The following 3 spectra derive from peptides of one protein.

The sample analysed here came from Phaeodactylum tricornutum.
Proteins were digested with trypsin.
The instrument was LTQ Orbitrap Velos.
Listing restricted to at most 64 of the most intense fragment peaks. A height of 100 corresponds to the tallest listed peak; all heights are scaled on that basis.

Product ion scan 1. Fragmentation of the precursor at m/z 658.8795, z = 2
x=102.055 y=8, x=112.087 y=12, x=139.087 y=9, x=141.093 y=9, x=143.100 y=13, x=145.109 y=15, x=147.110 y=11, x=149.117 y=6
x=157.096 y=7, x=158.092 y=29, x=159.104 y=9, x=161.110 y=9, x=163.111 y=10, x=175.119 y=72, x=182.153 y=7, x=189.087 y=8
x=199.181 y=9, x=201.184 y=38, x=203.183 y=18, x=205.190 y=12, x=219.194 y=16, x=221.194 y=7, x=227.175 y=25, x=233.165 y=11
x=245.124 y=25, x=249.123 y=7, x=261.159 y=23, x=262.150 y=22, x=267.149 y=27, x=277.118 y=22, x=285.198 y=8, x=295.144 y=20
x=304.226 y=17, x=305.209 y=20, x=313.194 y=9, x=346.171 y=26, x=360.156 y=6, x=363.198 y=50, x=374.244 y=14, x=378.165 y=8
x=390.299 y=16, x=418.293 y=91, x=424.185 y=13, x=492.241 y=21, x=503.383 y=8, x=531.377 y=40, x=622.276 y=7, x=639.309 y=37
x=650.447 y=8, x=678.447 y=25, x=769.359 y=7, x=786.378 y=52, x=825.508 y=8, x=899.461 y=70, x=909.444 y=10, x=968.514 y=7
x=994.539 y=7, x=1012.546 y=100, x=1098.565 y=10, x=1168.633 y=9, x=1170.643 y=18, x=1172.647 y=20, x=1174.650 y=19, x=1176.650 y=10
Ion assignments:
y(1) 175.119
y(2) 262.150
y(3) 363.198
y(4) 492.241
y(5) 639.309
y(6) 786.378
y(7) 899.461
b(1) 418.293
b(2) 531.377
b(3) 678.447
b(4) 825.508
y(1)-17 158.092
y(2)-17 245.124
y(3)-17 346.171
y(5)-17 622.276
y(6)-17 769.359
a(1) 390.299
a(2) 503.383
a(3) 650.447
int(TS) 189.087
int(LF-28) 233.165
int(FE-28) 249.123
int(LF) 261.159
int(FF-28) 267.149
int(FE) 277.118
int(FF) 295.144
int(FET-18) 360.156
int(FET) 378.165
int(FFE) 424.185
immonium E 102.055
immonium R-17 112.087
Possible peptides:
1. [iTRAQ8plex]-LLFFETSR (prob. 99%)

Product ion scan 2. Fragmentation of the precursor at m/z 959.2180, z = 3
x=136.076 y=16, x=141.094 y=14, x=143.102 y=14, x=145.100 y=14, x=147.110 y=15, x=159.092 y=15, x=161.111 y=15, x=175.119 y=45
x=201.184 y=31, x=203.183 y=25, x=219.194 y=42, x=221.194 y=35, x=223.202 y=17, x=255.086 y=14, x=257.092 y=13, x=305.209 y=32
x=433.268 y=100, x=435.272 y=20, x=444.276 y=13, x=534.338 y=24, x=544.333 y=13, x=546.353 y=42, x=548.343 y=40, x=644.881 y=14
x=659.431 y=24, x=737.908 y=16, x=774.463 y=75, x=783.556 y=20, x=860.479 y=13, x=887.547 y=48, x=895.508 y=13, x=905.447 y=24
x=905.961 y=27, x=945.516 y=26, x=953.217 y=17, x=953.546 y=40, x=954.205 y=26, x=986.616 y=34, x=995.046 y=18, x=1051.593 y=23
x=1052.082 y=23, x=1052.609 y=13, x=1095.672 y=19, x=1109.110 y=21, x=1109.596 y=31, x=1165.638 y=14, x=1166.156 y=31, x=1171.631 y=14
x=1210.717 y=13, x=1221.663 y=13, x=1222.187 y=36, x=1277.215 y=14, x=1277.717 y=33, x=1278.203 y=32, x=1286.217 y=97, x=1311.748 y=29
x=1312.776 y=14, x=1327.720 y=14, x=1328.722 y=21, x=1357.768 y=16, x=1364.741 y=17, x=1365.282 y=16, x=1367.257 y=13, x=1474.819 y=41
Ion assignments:
y(1) 175.119
y(3) 435.272
y(4) 534.338
y(6) 1095.672
y(6)^2+ 548.343
y(7) 1210.717
y(8) 1311.748
y(9) 1474.819
y(9)^2+ 737.908
y(13)^2+ 945.516
y(14)^2+ 995.046
y(15)^2+ 1051.593
y(16)^2+ 1109.110
y(17)^2+ 1165.638
y(18)^2+ 1222.187
b(1) 433.268
b(2) 546.353
b(3) 659.431
b(4) 774.463
b(5) 887.547
b(6) 986.616
b(17)-17^2+ 1286.217
parent-18^3+ 953.217
parent-17^3+ 953.546
immonium Y 136.076
intact tag 305.209
Possible peptides:
1. [iTRAQ8plex]-QLLDIVTNSLYTDK[iTRAQ8plex]EVFLR (prob. 99%)

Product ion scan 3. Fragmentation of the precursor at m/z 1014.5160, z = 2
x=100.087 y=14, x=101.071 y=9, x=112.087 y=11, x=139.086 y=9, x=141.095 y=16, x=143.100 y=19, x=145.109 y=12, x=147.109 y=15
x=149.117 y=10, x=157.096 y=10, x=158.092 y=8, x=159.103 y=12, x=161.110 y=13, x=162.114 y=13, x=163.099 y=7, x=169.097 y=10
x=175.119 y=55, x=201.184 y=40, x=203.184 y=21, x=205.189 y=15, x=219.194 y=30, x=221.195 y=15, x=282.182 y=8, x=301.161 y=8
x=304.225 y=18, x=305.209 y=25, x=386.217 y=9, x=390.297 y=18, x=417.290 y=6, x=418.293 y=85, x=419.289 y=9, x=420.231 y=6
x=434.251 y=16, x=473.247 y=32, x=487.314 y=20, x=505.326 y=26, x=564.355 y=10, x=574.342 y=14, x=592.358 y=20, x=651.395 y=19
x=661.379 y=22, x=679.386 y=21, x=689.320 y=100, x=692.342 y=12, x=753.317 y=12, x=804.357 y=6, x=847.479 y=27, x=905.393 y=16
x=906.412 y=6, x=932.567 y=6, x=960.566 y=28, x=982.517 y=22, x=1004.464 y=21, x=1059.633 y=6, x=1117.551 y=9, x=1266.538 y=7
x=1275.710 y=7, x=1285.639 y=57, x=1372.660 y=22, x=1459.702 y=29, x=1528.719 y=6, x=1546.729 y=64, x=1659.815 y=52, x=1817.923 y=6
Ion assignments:
y(1) 175.119
y(7) 753.317
b(1) 418.293
b(2) 505.326
b(3) 592.358
b(4) 679.386
b(6) 847.479
b(7) 960.566
b(8) 1059.633
b(10) 1275.710
y(1)-17 158.092
y(5)-64 473.247
y(7)-64 689.320
y(9)-64 905.393
y(10)-64 1004.464
y(11)-64 1117.551
y(13)-64 1285.639
y(14)-64 1372.660
y(15)-64 1459.702
y(16)-64 1546.729
b(2)-18 487.314
b(3)-18 574.342
b(4)-18 661.379
a(1) 390.297
a(3) 564.355
a(4) 651.395
a(7) 932.567
parent-64^2+ 982.517
int(PAI) 282.182
immonium R-17 112.087
intact tag 305.209
Possible peptides:
1. [iTRAQ8plex]-LSSSPAIVTDSESGAM[Oxidation]R (prob. 99%)

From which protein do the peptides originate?
Heat shock protein 90 (PTTT1_LOCUS43166, A0A8J9X8K3).

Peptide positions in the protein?
QLLDIVTNSLYTDKEVFLR (101-119), LLFFETSR (482-489), LSSSPAIVTDSESGAMR (626-642).

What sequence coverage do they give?
The protein has 750 residues and they cover 44 of them (6%).